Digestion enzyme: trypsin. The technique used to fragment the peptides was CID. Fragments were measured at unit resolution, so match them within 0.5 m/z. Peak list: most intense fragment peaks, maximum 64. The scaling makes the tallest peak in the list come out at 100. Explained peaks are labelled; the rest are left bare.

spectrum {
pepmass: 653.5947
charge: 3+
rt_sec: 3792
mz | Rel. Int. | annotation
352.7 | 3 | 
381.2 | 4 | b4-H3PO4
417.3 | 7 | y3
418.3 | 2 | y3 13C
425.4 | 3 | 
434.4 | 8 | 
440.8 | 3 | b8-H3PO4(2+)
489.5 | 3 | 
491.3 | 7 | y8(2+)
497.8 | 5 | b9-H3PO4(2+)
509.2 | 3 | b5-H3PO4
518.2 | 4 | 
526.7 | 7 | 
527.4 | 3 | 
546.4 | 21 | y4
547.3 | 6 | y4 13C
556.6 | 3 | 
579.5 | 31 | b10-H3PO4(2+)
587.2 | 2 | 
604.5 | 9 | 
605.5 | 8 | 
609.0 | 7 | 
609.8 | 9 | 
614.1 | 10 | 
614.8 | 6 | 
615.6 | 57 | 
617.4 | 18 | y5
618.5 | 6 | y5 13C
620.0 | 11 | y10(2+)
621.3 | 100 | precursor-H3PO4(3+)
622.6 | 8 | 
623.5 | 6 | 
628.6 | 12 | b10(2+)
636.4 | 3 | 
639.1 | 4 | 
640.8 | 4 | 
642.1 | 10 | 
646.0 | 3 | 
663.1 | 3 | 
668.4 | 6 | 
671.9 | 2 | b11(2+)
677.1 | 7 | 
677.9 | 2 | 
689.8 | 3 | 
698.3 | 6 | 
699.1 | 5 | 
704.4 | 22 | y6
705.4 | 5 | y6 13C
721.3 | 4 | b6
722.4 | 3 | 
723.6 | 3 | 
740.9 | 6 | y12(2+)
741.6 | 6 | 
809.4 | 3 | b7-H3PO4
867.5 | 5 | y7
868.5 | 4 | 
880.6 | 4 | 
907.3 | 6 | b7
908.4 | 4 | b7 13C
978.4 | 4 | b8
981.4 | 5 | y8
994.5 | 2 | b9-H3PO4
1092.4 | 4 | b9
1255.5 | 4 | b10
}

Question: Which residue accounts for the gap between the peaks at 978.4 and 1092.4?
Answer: The observed gap, 114.0, agrees with the residue mass of asparagine (N), 114.0.

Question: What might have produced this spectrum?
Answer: [Gln->pyro-Glu]-QAS[Phospho]EQNWANYSAEQNR, 0.99

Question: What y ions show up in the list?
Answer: y3, y4, y5, y6, y7, y8, y10 and y12.

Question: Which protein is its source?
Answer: Gap junction alpha-1 protein (Gja1, P23242), residues 304 to 319.

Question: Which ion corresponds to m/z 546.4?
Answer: At m/z 546.4 the ion is y4, which denotes the last 4 residues (EQNR), charge 1+.

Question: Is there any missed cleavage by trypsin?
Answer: No site was missed.